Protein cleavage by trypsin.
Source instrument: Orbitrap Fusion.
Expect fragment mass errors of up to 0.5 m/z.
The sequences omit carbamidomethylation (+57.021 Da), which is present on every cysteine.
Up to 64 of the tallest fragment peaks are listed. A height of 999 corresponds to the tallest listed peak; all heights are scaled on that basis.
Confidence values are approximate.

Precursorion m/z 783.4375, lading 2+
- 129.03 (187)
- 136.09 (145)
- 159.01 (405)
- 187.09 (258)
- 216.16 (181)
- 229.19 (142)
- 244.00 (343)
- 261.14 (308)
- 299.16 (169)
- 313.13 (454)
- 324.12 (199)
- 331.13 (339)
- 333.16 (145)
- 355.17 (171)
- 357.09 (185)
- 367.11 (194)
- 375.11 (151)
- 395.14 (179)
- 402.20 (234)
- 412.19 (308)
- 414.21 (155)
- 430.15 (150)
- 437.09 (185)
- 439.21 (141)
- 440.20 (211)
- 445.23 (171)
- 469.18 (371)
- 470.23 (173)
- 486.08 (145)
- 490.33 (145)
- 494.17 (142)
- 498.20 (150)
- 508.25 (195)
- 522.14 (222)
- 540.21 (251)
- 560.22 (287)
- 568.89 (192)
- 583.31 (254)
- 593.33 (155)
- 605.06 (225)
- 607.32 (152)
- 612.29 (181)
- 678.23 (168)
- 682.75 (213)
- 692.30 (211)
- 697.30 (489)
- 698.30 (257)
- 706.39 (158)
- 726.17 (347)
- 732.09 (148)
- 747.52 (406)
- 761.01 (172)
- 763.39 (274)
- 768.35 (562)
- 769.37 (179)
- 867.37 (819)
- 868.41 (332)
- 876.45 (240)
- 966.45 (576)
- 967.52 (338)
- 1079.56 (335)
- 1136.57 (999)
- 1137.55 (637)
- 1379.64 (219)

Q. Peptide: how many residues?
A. 16 amino acid residues.

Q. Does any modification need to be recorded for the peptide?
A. The answer is no.

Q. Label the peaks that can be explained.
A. y_1-H2O = 129.03 | a_2 = 159.01 | b_2 = 187.09 | y_2 = 261.14 | b_4-H2O = 313.13 | b_4 = 331.13 | y_3-NH3 = 357.09 | a_5 = 402.20 | b_5-H2O = 412.19 | b_5 = 430.15 | y_4 = 445.23 | b_6-H2O = 469.18 | y_10++ = 540.21 | y_5 = 560.22 | y_11++ = 568.89 | y_6 = 697.30 | y_6 13C = 698.30 | y_7 = 768.35 | y_7 13C = 769.37 | y_8 = 867.37 | y_8 13C = 868.41 | y_9 = 966.45 | y_9 13C = 967.52 | y_10 = 1079.56 | y_11 = 1136.57 | y_11 13C = 1137.55 | y_14 = 1379.64

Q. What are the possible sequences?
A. SVSGVGIVVAHDAINK [confident]